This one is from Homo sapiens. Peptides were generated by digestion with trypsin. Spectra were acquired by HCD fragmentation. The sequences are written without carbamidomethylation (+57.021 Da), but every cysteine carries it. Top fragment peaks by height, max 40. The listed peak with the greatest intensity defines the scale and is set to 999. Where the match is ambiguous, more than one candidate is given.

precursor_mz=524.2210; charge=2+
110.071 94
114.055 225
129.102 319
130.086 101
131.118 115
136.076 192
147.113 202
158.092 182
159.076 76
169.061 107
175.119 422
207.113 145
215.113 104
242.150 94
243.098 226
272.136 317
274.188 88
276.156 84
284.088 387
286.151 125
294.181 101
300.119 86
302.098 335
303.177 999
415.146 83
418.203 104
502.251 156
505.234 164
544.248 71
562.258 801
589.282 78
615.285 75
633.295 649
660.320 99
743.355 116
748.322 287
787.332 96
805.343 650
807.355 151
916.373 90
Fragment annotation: 114.055 b1, 158.092 y1-NH3, 175.119 y1, 243.098 b2, 284.088 EGD-H2O internal, 286.151 y2-NH3, 300.119 b3, 302.098 EGD internal, 303.177 y2, 415.146 b4, 418.203 y3, 505.234 y4, 544.248 y5-H2O, 562.258 y5, 615.285 y6-H2O, 633.295 y6, 748.322 y7, 787.332 y8-H2O, 805.343 y8, 916.373 y9-H2O
Match: (+42.01)-AEGDAGSDQR (confident)
Cleavages seen: 9 of 9
Protein: Protein IMPACT (IMPACT, Q9P2X3)
Protein positions: 2-11
Organism: Homo sapiens
Measured neutral mass: 1046.427 Da
Order taken from the database: none
Probably co-isolated: LQM(+15.99)ASPEEK/2 at m/z 524.75, with 147.113 y1, 242.150 b2, 276.156 y2, 502.251 y4, 589.282 y5, 660.320 y6, 807.355 y7